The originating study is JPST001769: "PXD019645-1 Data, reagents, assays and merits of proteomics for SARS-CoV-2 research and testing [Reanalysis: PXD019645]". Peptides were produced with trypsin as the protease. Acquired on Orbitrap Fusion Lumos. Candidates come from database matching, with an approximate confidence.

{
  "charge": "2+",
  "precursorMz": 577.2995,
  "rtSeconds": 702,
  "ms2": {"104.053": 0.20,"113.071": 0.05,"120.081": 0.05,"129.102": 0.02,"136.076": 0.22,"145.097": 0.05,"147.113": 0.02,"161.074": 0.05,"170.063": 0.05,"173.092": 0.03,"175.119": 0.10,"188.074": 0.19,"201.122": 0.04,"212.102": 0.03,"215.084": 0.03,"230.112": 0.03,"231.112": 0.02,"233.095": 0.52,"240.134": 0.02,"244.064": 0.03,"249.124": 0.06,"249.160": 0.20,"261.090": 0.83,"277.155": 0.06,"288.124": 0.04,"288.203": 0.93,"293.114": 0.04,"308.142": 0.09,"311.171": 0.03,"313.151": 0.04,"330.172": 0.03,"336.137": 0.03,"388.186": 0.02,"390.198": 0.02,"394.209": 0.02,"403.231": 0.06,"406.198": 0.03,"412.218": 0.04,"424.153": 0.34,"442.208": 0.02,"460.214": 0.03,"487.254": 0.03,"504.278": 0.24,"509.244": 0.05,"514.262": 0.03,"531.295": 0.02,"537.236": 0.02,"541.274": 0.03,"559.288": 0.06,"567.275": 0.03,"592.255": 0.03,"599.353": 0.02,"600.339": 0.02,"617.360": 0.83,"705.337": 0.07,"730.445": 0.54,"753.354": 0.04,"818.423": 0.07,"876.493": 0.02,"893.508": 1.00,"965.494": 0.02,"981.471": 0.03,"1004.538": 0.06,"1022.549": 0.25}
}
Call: MEYILTDIR (confidence 99%)
PTMs: none | Molecular formula: C51H84N12O16S | Calculated monoisotopic mass: 1152.5849 Da | Error: -0.4 ppm | Intensity explained: 80% | Bond coverage: 8 of 8 | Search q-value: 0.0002 | Precursor neutral mass: 1152.584 Da
Fragment ions: 175.119 [y1+], 288.203 [y2+], 403.231 [y3+], 504.278 [y4+], 617.360 [y5+], 730.445 [y6+], 893.508 [y7+], 1022.549 [y8+], 261.090 [b2+], 424.153 [b3+], 537.236 [b4+], 487.254 [y4-NH3+], 599.353 [y5-H2O+], 600.339 [y5-NH3+], 1004.538 [y8-H2O+], 233.095 [a2+], 509.244 [a4+], 249.160 [internal YI-CO], 277.155 [internal YI], 293.114 [internal EY], 388.186 [internal EYI-H2O], 406.198 [internal EYI], 104.053 [imm(M)], 136.076 [imm(Y)]